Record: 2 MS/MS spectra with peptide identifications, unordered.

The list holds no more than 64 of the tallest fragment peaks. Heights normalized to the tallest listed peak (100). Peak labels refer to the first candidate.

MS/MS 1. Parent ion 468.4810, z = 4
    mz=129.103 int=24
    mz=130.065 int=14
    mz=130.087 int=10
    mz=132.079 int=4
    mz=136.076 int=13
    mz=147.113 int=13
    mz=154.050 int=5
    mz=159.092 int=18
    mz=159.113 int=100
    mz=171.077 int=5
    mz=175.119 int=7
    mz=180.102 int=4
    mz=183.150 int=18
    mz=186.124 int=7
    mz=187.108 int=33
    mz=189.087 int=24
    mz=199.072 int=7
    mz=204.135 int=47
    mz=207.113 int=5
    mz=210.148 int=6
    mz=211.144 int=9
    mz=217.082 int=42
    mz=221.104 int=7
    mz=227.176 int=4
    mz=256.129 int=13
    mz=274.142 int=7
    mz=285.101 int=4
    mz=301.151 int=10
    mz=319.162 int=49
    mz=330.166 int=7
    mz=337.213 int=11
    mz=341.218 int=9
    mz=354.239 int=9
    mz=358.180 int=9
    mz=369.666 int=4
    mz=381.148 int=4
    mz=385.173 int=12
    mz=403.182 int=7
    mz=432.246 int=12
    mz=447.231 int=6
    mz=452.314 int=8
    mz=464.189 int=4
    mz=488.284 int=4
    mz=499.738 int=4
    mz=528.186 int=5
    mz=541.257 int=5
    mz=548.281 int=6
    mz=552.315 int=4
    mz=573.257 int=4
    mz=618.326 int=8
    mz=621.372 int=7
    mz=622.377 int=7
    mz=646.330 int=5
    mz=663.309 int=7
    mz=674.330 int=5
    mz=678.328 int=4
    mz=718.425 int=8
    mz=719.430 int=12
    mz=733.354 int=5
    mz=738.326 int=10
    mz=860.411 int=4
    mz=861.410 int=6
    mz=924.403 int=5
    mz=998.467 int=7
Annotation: 129.10 (y1-H2O), 130.09 (y1-NH3), 147.11 (y1), 159.09 (imm(W)), 159.11 (a2), 183.15 (LP-CO internal), 186.12 (y2-H2O), 187.11 (b2), 189.09 (SE-CO internal), 199.07 (SE-H2O internal), 204.14 (y2), 211.14 (LP internal), 217.08 (SE internal), 256.13 (b3-H2O), 274.14 (b3), 285.10 (M[Oxidation]H internal), 301.15 (y5-NH3++), 319.16 (y3), 330.17 (SEL internal), 358.18 (PIM[Oxidation] internal), 381.15 (HQD internal), 385.17 (b4-H2O), 403.18 (b4), 432.25 (y4), 499.74 (y8++), 528.19 (M[Oxidation]HQD internal), 541.26 (y9-CH4SO++), 573.26 (y9++), 618.33 (y5), 646.33 (y11-CH4SO++), 678.33 (y11++), 733.35 (y6), 738.33 (PIM[Oxidation]HQD internal), 861.41 (y7), 998.47 (y8)
Potential peptides:
#1 SVSELPIM[Oxidation]HQDWLN[Deamidated]GK	confident, 99%
Explained intensity: 74%

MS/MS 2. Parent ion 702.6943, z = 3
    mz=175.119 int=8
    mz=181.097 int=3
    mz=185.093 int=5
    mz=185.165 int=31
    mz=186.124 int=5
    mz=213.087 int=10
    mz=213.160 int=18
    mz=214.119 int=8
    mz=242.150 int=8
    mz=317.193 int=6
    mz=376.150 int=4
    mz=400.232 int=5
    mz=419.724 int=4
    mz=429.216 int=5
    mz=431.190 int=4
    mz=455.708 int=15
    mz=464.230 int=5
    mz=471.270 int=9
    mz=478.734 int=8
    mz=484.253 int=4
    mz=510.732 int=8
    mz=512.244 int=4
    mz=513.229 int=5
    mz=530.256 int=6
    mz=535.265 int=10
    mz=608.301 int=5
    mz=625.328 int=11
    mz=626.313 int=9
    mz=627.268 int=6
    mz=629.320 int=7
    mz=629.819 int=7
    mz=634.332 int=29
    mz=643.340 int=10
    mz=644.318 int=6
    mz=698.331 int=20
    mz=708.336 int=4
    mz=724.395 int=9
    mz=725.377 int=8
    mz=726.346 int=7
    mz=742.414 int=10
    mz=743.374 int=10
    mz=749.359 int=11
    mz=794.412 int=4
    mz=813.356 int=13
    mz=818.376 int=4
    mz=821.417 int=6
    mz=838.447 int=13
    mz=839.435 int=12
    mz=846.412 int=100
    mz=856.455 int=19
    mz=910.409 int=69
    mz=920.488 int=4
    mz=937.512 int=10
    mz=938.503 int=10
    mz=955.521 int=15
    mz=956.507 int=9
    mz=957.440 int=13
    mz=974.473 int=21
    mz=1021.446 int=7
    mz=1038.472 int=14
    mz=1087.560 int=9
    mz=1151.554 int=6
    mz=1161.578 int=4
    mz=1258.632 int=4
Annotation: 175.12 (y1), 185.09 (PD-CO internal), 185.17 (a2), 186.12 (NV-CO internal), 213.09 (PD internal), 213.16 (b2), 214.12 (NV internal), 242.15 (IQ internal), 317.19 (y3), 376.15 (PDY internal), 400.23 (y4-CH4SO), 455.71 (y8++), 464.23 (y4), 471.27 (y5-CH4SO), 510.73 (y9-H2O++), 535.27 (y5), 625.33 (b7-H2O), 626.31 (b7-NH3), 634.33 (y6-CH4SO), 643.34 (b7), 698.33 (y6), 724.40 (b8-H2O), 742.41 (b8), 749.36 (y7-CH4SO), 813.36 (y7), 838.45 (b9-H2O), 839.44 (b9-NH3), 846.41 (y8-CH4SO), 856.46 (b9), 910.41 (y8), 937.51 (b10-H2O), 938.50 (b10-NH3), 955.52 (b10), 974.47 (y9-CH4SO), 1021.45 (y9-NH3), 1038.47 (y9), 1087.56 (y10-CH4SO), 1151.55 (y10)
Potential peptides:
#1 VLTGTGNVNVIQPDYAM[Oxidation]AAR	confident, 99%
Explained intensity: 80%

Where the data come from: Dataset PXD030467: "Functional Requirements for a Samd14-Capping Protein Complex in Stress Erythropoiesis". Mouse G1E-ΔEnh erythroid cells lacking Samd14 were engineered to express HA-tagged Samd14 or empty vector. Anti-HA pulldowns were analysed by mass spectrometry to find Samd14-interacting proteins, such as the actin capping protein complex. HA-agarose pulldown from NP-40 lysates, SDS-PAGE in-gel reduction, alkylation, trypsin digestion; LC-MS/MS on a 2 h gradient, Waters CSH C18 column, U3000 nanoRSLC coupled to Q Exactive HF.